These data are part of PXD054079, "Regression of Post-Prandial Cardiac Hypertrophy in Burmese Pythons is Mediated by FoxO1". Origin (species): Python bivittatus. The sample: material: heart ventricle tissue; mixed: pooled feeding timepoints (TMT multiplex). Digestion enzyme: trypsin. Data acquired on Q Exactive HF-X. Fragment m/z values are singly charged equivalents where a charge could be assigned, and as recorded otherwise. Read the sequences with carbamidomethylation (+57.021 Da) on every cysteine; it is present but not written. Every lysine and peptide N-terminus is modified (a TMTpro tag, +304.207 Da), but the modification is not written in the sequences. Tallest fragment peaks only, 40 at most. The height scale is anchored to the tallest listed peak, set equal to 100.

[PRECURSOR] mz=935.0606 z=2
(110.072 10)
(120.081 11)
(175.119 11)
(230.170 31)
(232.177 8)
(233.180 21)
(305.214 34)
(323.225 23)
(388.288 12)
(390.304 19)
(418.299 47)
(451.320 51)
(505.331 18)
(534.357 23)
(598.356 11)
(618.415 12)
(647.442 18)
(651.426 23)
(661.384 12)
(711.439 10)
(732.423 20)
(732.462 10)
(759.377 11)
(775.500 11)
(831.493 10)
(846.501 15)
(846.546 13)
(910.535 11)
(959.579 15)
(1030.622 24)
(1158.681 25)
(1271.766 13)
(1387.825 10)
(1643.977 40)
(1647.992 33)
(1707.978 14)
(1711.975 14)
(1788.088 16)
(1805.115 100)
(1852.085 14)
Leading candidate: ISLNNLAQLM(ox)K, confident
Calculated monoisotopic mass: 1868.1051 Da | Intensity explained: 46% | Bonds covered: 10 of 10 | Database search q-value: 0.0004 | Protein: Syntaxin-binding protein 3-like (LOC103059582, A0A9F2R2Z1) | Organism: Python bivittatus | Order not shown by the fragments: none
Peak identities: 451.320 y1, 418.299 b1, 305.214 whole tag, 1158.681 b8, 1030.622 b7, 534.357 y2-CH4SO, 390.304 a1, 505.331 b2, 647.442 y3-CH4SO, 846.501 b5, 959.579 b6, 1271.766 b9, 618.415 b3, 910.535 y5, 775.500 y4-CH4SO, 598.356 y2, 1387.825 y10-CH4SO, 711.439 y3, 732.462 b4